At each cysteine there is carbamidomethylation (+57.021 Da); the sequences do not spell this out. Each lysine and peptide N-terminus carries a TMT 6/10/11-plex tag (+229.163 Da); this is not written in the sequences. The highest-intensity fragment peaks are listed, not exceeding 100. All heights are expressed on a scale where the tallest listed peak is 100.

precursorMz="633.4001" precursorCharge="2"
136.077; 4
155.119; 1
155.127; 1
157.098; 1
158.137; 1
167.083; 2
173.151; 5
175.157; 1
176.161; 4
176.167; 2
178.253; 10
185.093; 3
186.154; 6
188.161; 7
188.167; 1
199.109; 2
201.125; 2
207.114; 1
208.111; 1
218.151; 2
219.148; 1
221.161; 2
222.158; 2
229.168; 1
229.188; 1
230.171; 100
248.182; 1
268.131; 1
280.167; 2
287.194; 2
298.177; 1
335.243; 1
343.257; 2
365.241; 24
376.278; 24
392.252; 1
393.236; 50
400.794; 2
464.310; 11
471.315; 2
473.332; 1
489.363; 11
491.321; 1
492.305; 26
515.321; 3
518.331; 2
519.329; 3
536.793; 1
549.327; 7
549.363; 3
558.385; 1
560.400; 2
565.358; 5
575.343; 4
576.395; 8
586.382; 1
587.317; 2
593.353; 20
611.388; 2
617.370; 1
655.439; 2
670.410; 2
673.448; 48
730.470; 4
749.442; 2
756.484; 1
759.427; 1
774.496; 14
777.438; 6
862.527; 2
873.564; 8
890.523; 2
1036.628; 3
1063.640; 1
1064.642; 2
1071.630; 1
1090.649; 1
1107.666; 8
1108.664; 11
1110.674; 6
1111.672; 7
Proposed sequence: YVTPSLK
How sure: confident, 99%
Competing matches: none close
Monoisotopic mass: 1264.7797 Da
Share of listed intensity explained: 74%
Bonds covered: 6 of 6
Species: Desulfitobacterium hafniense
Observed mass: 1264.786 Da
Residues the ladder does not order: none
Explained peaks:
- whole tag, 230.171
- b1, 393.236
- y4, 673.448
- b2, 492.305
- y1, 376.278
- a1, 365.241
- b3, 593.353
- y5, 774.496
- a2, 464.310
- y2, 489.363
- y6, 873.564
- y3, 576.395
- b5, 777.438
- a3, 565.358
- b3-18, 575.343
- imm. Y, 136.077
- int(PS), 185.093
- b6, 890.523
- y4-18, 655.439
- int(VTP-18), 280.167
- int(PS-18), 167.083
- a5, 749.442
- int(TP), 199.109
- int(VT), 201.125
- a6, 862.527
- b5-18, 759.427
- int(PS-28), 157.098
- int(VTP), 298.177
- y5-18, 756.484
- y3-18, 558.385

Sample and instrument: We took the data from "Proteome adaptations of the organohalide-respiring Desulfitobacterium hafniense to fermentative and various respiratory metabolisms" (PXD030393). The sample was taken from Desulfitobacterium hafniense DCB-2. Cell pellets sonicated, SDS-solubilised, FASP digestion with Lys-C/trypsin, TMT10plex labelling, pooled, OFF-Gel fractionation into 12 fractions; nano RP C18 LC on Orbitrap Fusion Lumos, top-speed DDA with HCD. Sample details: strain: DCB-2; material: cells; extract: OFF-Gel peptide fraction; fraction: 12. The digestion used trypsin. Spectra were recorded on Orbitrap Fusion Lumos using HCD fragmentation.